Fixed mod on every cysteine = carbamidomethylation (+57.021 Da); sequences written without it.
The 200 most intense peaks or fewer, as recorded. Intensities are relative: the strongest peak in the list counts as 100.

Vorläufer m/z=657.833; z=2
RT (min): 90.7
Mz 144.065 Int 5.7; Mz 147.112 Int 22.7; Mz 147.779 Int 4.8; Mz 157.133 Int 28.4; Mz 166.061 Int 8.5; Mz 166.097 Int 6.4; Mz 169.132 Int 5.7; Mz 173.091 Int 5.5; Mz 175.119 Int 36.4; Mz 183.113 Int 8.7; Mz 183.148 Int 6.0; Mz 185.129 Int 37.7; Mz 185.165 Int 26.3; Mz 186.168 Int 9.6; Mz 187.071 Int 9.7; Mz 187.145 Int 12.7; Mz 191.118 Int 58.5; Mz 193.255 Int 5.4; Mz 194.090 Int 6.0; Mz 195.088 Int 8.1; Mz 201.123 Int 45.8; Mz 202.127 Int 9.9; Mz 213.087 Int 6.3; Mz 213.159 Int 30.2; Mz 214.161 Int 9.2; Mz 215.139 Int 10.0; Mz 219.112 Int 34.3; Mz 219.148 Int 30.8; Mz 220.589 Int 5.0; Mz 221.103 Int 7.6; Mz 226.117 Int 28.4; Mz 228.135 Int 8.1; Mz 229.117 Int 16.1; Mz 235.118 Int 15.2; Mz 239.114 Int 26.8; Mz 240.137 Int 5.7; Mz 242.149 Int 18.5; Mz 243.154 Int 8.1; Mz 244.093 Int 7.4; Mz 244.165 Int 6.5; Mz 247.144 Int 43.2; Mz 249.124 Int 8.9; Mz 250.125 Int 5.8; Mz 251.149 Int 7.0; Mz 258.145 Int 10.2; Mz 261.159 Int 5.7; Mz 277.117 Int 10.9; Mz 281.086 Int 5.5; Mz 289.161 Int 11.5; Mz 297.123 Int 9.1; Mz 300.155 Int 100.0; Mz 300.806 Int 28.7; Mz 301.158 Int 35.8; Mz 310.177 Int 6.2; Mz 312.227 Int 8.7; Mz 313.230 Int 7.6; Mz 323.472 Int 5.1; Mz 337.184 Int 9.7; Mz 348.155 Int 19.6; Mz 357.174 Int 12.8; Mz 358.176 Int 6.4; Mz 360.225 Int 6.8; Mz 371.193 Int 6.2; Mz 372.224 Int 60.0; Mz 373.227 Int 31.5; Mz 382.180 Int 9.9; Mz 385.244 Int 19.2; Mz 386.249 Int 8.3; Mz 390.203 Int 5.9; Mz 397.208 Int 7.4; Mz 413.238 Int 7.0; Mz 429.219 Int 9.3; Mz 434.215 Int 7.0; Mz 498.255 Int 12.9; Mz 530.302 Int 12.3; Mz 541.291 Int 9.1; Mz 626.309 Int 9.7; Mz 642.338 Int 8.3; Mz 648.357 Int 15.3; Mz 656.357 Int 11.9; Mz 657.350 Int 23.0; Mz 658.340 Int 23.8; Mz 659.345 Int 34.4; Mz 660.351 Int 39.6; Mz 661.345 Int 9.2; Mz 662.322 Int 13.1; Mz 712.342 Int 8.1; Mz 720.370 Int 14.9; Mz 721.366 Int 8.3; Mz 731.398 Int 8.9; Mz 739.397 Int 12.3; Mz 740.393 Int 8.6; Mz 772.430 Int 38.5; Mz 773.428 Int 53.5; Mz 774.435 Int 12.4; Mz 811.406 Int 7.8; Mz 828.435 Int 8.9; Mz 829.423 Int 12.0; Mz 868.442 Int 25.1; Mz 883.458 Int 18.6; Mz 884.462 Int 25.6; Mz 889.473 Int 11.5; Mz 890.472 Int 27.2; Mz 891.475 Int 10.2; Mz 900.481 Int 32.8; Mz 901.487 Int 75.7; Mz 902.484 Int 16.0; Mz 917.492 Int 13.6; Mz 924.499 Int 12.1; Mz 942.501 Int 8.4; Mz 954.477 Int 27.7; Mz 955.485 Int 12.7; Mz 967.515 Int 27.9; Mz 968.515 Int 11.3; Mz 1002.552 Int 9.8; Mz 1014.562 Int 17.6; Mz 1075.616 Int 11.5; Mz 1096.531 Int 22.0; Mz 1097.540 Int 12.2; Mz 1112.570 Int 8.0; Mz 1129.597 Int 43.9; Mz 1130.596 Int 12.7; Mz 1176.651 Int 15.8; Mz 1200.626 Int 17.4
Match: AFEVELQTSYK
Match confidence: 0.90
Calculated mass: 1313.6503 Da; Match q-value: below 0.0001; Order not shown by the fragments: A1-F2
Marked peaks: 147.112 y1, 191.118 a2, 219.112 b2, 310.177 y2, 348.155 b3, 397.208 y3, 498.255 y4, 626.309 y5, 739.397 y6, 868.442 y7, 967.515 y8, 968.515 y8 iso1
Probably co-isolated: LADIQIEQLNR (2+, m/z 656.87): 175.119 y1, 185.129 b2, 289.161 y2, 300.155 b3, 413.238 b4, 530.302 y4, 659.345 y5, 772.430 y6

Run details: Origin (species): Rattus norvegicus. Protease for the digest: trypsin. The instrument in this experiment was Q Exactive; ions were fragmented by HCD.